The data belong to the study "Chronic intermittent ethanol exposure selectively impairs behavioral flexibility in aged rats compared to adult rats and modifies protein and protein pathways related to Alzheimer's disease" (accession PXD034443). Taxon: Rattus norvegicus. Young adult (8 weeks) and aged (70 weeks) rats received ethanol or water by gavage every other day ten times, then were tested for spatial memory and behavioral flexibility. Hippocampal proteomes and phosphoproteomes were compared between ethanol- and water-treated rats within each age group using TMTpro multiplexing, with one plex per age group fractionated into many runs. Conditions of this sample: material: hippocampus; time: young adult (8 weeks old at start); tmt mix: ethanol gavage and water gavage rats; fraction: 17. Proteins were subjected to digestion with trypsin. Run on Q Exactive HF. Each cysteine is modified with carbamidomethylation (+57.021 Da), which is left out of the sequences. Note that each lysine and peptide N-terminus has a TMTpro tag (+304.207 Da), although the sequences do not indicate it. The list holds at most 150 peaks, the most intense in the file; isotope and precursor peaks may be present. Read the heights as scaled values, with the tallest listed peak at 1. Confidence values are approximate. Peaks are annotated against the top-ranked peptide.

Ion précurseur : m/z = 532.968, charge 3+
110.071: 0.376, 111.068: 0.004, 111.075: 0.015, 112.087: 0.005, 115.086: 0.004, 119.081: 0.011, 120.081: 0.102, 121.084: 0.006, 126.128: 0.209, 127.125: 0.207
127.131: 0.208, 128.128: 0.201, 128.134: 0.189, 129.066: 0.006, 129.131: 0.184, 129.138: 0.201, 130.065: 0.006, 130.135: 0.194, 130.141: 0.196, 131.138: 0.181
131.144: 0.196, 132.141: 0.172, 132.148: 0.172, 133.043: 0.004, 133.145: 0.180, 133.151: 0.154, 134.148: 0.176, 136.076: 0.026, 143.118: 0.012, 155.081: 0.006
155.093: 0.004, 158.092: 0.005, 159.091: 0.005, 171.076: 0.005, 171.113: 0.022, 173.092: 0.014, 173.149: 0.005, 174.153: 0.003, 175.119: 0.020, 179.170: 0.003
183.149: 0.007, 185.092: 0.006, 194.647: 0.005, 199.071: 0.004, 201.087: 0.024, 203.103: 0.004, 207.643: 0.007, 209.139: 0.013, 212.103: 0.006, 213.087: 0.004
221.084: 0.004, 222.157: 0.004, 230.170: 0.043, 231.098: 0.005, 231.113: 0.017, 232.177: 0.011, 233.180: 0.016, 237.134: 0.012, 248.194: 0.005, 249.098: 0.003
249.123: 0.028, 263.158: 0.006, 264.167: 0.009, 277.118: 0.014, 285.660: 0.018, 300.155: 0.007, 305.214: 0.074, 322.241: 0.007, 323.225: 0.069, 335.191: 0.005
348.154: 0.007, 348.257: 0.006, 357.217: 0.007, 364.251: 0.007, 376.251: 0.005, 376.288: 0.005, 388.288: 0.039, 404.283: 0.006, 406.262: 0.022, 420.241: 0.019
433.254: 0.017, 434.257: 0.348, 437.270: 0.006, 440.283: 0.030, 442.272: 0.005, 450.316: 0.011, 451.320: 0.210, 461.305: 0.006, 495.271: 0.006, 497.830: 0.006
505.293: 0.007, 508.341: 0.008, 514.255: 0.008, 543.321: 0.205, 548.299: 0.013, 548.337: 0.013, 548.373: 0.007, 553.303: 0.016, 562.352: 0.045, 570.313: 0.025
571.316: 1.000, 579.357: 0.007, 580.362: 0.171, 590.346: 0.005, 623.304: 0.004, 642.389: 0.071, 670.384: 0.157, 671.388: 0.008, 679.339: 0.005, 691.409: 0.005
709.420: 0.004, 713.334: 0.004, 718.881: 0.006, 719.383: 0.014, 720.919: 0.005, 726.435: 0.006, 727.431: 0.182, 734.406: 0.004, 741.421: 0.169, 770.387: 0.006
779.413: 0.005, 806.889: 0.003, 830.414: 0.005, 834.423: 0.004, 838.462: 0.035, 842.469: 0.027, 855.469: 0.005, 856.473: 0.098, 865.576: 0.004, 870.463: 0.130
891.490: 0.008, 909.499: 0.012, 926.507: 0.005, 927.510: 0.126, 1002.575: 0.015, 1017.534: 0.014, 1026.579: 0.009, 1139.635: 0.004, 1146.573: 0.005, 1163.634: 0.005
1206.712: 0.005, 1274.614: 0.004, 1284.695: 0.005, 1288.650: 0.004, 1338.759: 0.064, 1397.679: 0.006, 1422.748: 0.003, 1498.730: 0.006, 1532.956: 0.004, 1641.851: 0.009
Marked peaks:
  451.32 y1 +K
  580.36 y2 +E
  727.43 y3 +F
  856.47 y4 +E
  927.51 y5 +A
  1026.58 y6 +V
  1163.63 y7 +H
  434.26 b1 +E
  571.32 b2 +H
  670.38 b3 +V
  741.42 b4 +A
  870.46 b5 +E
  1017.53 b6 +F
  1146.57 b7 +E
  562.35 y2-H2O
  709.42 y3-H2O
  838.46 y4-H2O
  909.50 y5-H2O
  553.30 b2-H2O
  406.26 a1
  543.32 a2
  642.39 a3
  842.47 a5
  143.12 int. VA-CO
  171.11 int. VA
  173.09 int. AE-CO
  201.09 int. AE
  209.14 int. HV-CO
  237.13 int. HV
  249.12 int. EF-CO
  277.12 int. EF
  300.16 int. VAE
  348.15 int. AEF
  110.07 H immonium
  120.08 F immonium
  305.21 cleaved tag
  126.13 tag reporter
  127.13 tag reporter
  127.13 tag reporter
  128.13 tag reporter
  128.13 tag reporter
  129.13 tag reporter
  129.14 tag reporter
  130.14 tag reporter
  130.14 tag reporter
  131.14 tag reporter
  131.14 tag reporter
  132.14 tag reporter
  132.15 tag reporter
  133.15 tag reporter
  133.15 tag reporter
  134.15 tag reporter
  111.08 H immonium 13C
  121.08 F immonium 13C
  671.39 b3 13C
ID: EHVAEFEK
Estimated confidence: firm, 99%
Explained intensity: 88%; Bond coverage: 7 of 7; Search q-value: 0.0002; Measured neutral mass: 1595.882 Da